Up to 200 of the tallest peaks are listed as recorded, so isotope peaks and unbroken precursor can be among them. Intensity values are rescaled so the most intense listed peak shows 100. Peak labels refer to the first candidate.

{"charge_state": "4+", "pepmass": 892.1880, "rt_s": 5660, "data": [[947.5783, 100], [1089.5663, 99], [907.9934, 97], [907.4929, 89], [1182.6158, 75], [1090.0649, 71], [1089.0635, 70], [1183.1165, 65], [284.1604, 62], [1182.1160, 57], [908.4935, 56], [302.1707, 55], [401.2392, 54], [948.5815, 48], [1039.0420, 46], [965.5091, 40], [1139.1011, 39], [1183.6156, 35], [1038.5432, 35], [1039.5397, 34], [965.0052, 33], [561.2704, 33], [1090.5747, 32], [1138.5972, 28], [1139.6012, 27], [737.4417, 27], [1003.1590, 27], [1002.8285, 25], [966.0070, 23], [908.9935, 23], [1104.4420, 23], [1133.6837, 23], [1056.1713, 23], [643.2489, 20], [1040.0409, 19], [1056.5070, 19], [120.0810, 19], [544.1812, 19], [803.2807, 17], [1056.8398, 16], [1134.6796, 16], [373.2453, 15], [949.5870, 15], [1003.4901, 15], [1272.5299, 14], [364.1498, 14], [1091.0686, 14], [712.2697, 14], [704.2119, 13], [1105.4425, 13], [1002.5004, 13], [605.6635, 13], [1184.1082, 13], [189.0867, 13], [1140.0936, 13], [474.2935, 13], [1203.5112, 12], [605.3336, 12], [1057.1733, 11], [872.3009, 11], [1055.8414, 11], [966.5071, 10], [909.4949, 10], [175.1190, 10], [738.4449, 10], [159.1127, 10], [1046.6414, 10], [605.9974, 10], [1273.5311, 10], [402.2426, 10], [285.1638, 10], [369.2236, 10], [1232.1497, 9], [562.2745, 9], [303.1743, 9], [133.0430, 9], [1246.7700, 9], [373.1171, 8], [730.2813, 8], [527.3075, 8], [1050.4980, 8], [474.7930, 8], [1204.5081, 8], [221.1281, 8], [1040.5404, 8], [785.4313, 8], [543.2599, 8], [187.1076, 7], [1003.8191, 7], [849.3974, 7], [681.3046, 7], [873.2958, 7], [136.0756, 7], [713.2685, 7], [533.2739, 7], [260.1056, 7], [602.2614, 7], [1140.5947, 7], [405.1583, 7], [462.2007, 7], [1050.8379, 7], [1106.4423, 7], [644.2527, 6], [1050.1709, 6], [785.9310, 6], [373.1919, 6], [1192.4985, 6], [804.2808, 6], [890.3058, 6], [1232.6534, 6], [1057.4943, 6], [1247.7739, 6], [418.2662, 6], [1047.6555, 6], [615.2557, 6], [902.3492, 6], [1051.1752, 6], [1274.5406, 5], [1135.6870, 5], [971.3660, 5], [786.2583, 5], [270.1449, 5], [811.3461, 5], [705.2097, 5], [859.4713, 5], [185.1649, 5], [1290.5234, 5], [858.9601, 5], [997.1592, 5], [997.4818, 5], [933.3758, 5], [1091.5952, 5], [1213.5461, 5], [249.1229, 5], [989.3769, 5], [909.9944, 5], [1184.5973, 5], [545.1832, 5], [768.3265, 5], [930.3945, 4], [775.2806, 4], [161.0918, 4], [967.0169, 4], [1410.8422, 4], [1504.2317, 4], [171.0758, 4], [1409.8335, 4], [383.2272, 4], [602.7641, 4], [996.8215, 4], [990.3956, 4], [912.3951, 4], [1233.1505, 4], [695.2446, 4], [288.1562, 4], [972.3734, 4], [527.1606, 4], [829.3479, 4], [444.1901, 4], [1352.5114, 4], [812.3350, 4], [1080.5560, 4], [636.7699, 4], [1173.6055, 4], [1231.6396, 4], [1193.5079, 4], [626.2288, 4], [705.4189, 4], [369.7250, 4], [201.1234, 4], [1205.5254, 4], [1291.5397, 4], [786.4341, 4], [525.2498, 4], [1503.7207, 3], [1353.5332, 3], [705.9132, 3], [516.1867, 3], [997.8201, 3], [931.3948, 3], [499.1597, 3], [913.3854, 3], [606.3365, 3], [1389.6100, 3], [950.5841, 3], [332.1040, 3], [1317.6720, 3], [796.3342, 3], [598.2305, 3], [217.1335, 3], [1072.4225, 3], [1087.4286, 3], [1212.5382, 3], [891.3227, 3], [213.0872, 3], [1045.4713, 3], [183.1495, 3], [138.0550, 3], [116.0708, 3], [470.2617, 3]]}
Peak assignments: immonium F (120.0810); immonium C(cam) (133.0430); immonium Y (136.0756); int. VS-CO (159.1127); a2 (161.0918); b2-H2O (171.0758); y1 (175.1190); int. VS (187.1076); b2 (189.0867); int. VT (201.1234); int. PD (213.0872); int. TF-CO (221.1281); int. TF (249.1229); int. VC[+57.0215] (260.1056); int. SVT-H2O (270.1449); b3-H2O (284.1604); b3-H2O 13C (285.1638); int. SVT (288.1562); b3 (302.1707); b3 13C (303.1743); int. C[+57.0215]GN (332.1040); int. TFD (364.1498); y6++ (369.2236); y6++ 13C (369.7250); int. C[+57.0215]PD (373.1171); int. LVC[+57.0215] (373.1919); a4 (373.2453); b4-H2O (383.2272); b4 (401.2392); b4 13C (402.2426); int. PFC[+57.0215] (405.1583); y8++ (474.2935); y8++ 13C (474.7930); y4 (527.3075); a5 (533.2739); b5-H2O (543.2599); int. PDC[+57.0215]GN (544.1812); int. PDC[+57.0215]GN 13C (545.1832); b5 (561.2704); b5 13C (562.2745); y15+++ (605.3336); y15+++ 13C (605.6635); y15+++ 13C2 (605.9974); y15+++ 13C3 (606.3365); int. PDC[+57.0215]GNV (643.2489); int. PDC[+57.0215]GNV 13C (644.2527); int. PFC[+57.0215]YL (681.3046); y12++ (705.4189); y6 (737.4417); y6 13C (738.4449); y13++ (785.4313); y13++ 13C (785.9310); y13++ 13C2 (786.4341); y14++ (858.9601); y15++ (907.4929); y15++ 13C (907.9934); y15++ 13C2 (908.4935); y15++ 13C3 (908.9935); b8 (933.3758); y8 (947.5783); y8 13C (948.5815); y8 13C2 (949.5870); y8 13C3 (950.5841); y16++ (965.0052); y16++ 13C (965.5091); y16++ 13C2 (966.0070); y16++ 13C3 (966.5071); b9 (990.3956); y26+++ (1002.5004); y26+++ 13C (1002.8285); y26+++ 13C2 (1003.1590); y26+++ 13C3 (1003.4901); y17++ (1038.5432); y17++ 13C (1039.0420); y17++ 13C2 (1039.5397); y17++ 13C3 (1040.0409); y9 (1046.6414); y27+++ (1055.8414); y27+++ 13C (1056.1713); y27+++ 13C2 (1056.5070); y27+++ 13C3 (1056.8398); y18-NH3++ (1080.5560); b10-NH3 (1087.4286); y18++ (1089.0635); y18++ 13C (1089.5663); y18++ 13C2 (1090.0649); y18++ 13C3 (1090.5747); b10 (1104.4420); b10 13C (1105.4425); b10 13C2 (1106.4423); y10 (1133.6837); y10 13C (1134.6796); y10 13C2 (1135.6870); y19++ (1138.5972); y19++ 13C (1139.1011); y19++ 13C2 (1139.6012); y19++ 13C3 (1140.0936); y20-NH3++ (1173.6055); y20++ (1182.1160); y20++ 13C (1182.6158); y20++ 13C2 (1183.1165); y20++ 13C3 (1183.6156); b11 (1203.5112); b11 13C (1204.5081); y21++ (1231.6396); y21++ 13C (1232.1497); y21++ 13C2 (1232.6534); y21++ 13C3 (1233.1505); y11 (1246.7700); y11 13C (1247.7739); b12-H2O (1272.5299); b12-H2O 13C (1273.5311); b12-H2O 13C2 (1274.5406); b13 (1389.6100); y12 (1409.8335); y12 13C (1410.8422)
Top hit: STLVC[+57.0215]PDC[+57.0215]GNVSVTFDPFC[+57.0215]YLSVPLPISHKR 0.99
Molecular formula: C158H245N41O47S3; Calculated mass: 3564.7204 Da; Precursor error: +0.7 ppm; Share of listed intensity explained: 83%; Protein: Ubiquitin carboxyl-terminal hydrolase 11 (USP11, P51784); Residues: 464-494; Taxon: Homo sapiens; Observed mass: 3564.723 Da

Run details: The sample was taken from Homo sapiens. The sample: strain: Jurkat; extract: K-GG peptide immunoprecipitation; method: SILAC triple labelling (light/medium/heavy), basic reversed-phase fractionation; fraction: basic reversed-phase fraction 3. The protein sample was treated with trypsin for digestion. Fragmentation: HCD.